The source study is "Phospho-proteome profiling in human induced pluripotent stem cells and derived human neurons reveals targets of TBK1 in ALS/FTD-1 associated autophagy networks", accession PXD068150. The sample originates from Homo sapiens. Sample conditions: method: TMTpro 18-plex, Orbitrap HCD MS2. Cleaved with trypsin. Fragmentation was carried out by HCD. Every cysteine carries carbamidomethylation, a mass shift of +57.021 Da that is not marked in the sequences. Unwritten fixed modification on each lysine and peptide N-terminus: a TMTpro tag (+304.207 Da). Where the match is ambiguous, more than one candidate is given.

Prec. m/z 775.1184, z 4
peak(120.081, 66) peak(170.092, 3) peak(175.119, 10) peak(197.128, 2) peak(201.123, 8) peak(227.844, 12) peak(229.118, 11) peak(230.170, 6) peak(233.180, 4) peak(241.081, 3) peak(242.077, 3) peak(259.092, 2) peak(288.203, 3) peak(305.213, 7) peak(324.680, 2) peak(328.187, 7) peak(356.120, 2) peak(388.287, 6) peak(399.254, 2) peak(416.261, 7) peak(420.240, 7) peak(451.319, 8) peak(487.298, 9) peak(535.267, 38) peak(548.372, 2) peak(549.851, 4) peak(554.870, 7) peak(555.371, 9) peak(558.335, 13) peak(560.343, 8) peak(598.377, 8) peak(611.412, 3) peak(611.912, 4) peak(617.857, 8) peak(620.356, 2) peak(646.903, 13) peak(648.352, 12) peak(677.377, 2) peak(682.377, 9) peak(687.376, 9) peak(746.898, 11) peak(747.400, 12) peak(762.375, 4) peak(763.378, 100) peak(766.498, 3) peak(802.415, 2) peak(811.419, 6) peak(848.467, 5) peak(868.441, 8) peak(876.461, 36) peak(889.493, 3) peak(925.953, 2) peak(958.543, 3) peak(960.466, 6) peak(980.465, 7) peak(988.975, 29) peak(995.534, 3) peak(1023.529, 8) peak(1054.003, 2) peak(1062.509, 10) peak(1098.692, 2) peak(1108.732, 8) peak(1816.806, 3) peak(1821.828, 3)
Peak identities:
- 175.119: y1
- 288.203: y2
- 416.261: y3
- 487.298: y4
- 558.335: y5
- 687.376: y6
- 560.343: y7(2+)
- 617.857: y8(2+)
- 682.377: y9(2+)
- 746.898: y10(2+)
- 811.419: y11(2+)
- 868.441: y12(2+)
- 925.953: y13(2+)
- 420.240: b1
- 535.267: b2
- 648.352: b3
- 763.378: b4
- 876.461: b5
- 1023.529: b6
- 802.415: y11-H2O(2+)
- 960.466: y14-H3PO4(2+)
- 988.975: y15-H3PO4(2+)
- 1062.509: y16-H3PO4(2+)
- 620.356: a3
- 848.467: a5
- 995.534: a6
- 201.123: int DI-CO
- 229.118: int DI
- 241.081: int EE-H2O
- 259.092: int EE
- 677.377: int EDK
- 120.081: Imm-F
- 305.213: whole tag
- 747.400: y10(2+) iso1
Putative peptide: DDIDLFGS[Phospho]DNEEEDKEAAQLR (99%)
Mods: phosphorylation on S8 | Calculated monoisotopic mass: 3096.4422 Da | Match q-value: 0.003 | Source protein: Elongation factor 1-delta (EEF1D, P29692) | Position in protein: 155-175 | Precursor neutral mass: 3096.444 Da | Specificity: one end was not made by the enzyme | Order not fixed by the main ion series: G7-S8